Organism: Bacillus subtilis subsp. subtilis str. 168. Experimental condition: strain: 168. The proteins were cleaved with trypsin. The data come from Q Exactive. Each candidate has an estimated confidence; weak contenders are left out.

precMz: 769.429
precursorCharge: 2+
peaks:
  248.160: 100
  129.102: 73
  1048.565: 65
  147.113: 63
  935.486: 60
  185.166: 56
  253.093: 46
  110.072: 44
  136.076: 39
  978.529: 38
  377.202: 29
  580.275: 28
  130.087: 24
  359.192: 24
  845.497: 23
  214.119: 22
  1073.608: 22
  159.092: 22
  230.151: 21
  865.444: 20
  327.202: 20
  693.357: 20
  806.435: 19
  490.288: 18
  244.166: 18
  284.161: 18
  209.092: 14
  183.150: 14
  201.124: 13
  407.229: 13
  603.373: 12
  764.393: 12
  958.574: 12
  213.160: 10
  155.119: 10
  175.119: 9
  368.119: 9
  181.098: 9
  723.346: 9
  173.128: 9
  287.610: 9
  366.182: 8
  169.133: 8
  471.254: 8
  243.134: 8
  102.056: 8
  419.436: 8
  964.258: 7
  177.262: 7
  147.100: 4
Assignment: LVDHDIIEILETK
Confidence in the match: 99%
Alternatives: nothing close
Mods: none
Calculated monoisotopic mass: 1536.8399 Da
Intensity explained: 68%
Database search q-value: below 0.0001
Protein match: ATP-dependent 6-phosphofructokinase (pfkA, O34529)
Position in protein: 291-303
Organism: Bacillus subtilis
Precursor neutral mass: 1536.843 Da
Order not shown by the fragments: L1-V2, D3-H4
Fragment assignments:
147.113 y1
248.160 y2
377.202 y3
490.288 y4
603.373 y5
845.497 y7
958.574 y8
1073.608 y9
213.160 b2
580.275 b5
693.357 b6
806.435 b7
935.486 b8
1048.565 b9
129.102 y1-18
130.087 y1-17
230.151 y2-18
359.192 y3-18
185.166 a2
243.134 int IE
253.093 int DH
368.119 int DHD
102.056 imm E
110.072 imm H